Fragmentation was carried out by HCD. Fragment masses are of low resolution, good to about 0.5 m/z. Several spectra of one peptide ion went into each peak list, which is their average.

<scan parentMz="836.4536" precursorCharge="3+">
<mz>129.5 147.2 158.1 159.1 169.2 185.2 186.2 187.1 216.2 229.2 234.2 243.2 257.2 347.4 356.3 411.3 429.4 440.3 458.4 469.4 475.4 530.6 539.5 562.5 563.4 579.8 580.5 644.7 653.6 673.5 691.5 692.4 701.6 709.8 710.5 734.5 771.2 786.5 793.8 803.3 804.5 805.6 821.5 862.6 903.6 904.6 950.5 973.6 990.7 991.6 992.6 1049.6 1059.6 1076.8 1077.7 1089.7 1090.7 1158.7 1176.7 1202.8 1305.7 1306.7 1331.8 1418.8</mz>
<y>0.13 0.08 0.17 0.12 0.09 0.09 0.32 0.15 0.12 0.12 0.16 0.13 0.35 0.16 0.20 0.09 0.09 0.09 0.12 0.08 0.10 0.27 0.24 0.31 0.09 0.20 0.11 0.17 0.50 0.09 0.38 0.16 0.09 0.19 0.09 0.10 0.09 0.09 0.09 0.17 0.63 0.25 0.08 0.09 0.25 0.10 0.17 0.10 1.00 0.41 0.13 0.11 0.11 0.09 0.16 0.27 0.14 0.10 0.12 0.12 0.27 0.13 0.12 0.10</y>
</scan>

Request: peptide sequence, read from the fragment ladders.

The uncharged mass of the precursor at m/z 836.4536 (3+) is 2506.339 Da.

Stepping through the y ions from the C-terminus, beginning from water plus a proton (19.018):
y1 147.2: +128.2 = K/Q
y2 234.2: +87.0 = S
y3 347.4: +113.2 = L/I
y4 475.4: +128.0 = K/Q
y5 562.5: +87.1 = S
y6 691.5: +129.0 = E
y7 804.5: +113.0 = L/I
y8 903.6: +99.1 = V
y9 990.7: +87.1 = S
y10 1089.7: +99.0 = V
y11 1202.8: +113.1 = L/I
y12 1331.8: +129.0 = E
MH+ - last y ion: 1175.5 = a gap, not read here

With a proton (1.007) as the starting point, the b ladder from the N-terminus reads:
b2 186.2: +185.2 = a gap that may be A + N, or G + K/Q (this step gives no order)
b3 257.2: +71.0 = A
b4 356.3: +99.1 = V
b5 469.4: +113.1 = L/I
b7 734.5: +265.1 = a gap that may be H + K/Q (this step gives no order)
b8 862.6: +128.1 = K/Q
b10 1077.7: +215.1 = a gap that may be K/Q + S, or N + T (this step gives no order)
b11 1176.7: +99.0 = V
b12 1305.7: +129.0 = E
b13 1418.8: +113.1 = L/I

Partial sequence: <gap 185.2>AVL<gap 265.1>(K/Q)<gap 215.1>VELVSVLES(K/Q)LS(K/Q). L = Leu or Ile.

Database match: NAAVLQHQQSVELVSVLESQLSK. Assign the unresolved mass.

- NA: calculated 185.080, observed 185.2
- QH: calculated 265.117, observed 265.1
- QS: calculated 215.091, observed 215.1
Peptide mass: 2506.339 Da (calculated).

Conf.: 0.99
Identified fragments:
147.2 y1
234.2 y2
347.4 y3
475.4 y4
562.5 y5
691.5 y6
804.5 y7
903.6 y8
990.7 y9
1089.7 y10
1202.8 y11
1331.8 y12
1076.8 y19^2
186.2 b2
257.2 b3
356.3 b4
469.4 b5
734.5 b7
862.6 b8
1077.7 b10
539.5 b10^2
1176.7 b11
1305.7 b12
653.6 b12^2
1418.8 b13
803.3 b15^2
216.2 y2-H2O
458.4 y4-NH3
786.5 y7-H2O
169.2 b2-NH3
1059.6 b10-H2O
1158.7 b11-H2O
158.1 a2
229.2 a3
1049.6 a10
563.4 y5+i
692.4 y6+i
805.6 y7+i
904.6 y8+i
991.6 y9+i
1090.7 y10+i
1306.7 b12+i